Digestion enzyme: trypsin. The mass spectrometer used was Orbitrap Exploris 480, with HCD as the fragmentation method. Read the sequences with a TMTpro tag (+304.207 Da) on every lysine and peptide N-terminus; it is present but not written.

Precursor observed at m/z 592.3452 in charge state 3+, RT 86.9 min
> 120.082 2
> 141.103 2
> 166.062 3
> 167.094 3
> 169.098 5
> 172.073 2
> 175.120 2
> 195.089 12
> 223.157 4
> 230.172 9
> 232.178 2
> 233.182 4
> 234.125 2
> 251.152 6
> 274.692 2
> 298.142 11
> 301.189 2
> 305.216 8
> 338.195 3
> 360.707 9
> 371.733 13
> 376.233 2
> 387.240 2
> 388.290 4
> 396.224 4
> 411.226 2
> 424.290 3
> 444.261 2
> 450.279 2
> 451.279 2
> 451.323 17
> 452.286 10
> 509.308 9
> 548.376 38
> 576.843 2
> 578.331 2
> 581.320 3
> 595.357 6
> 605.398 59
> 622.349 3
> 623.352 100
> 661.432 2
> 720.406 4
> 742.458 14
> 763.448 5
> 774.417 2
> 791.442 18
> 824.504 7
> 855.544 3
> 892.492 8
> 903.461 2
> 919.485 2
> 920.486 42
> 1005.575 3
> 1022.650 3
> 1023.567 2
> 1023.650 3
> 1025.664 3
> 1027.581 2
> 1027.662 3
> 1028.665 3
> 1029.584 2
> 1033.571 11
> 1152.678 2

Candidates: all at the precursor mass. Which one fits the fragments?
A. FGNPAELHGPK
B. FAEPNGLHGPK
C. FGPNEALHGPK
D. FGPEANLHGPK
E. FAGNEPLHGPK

A
Counting the matched b and y ions gives 16 for A, 10 for B, 12 for C, 11 for D and 10 for E.

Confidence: confident, 99%
Peaks accounted for: 120.082 immonium F, 141.103 internal-PA-CO, 167.094 internal-HG-CO, 169.098 internal-PA, 172.073 internal-GN, 195.089 internal-HG, 223.157 internal-LH-CO, 251.152 internal-LH, 274.692 y2++, 298.142 internal-PAE, 305.216 whole tag, 371.733 y4++, 411.226 internal-PAEL, 424.290 a1+, 451.323 y1+, 452.286 b1+, 509.308 b2+, 548.376 y2+, 576.843 y8++, 595.357 a3+, 605.398 y3+, 623.352 b3+, 720.406 b4+, 742.458 y4+, 763.448 a5+, 774.417 b5-NH3+, 791.442 b5+, 855.544 y5+, 892.492 a6+, 903.461 b6-NH3+, 920.486 b6+, 1005.575 a7+, 1033.571 b7+, 1152.678 y8+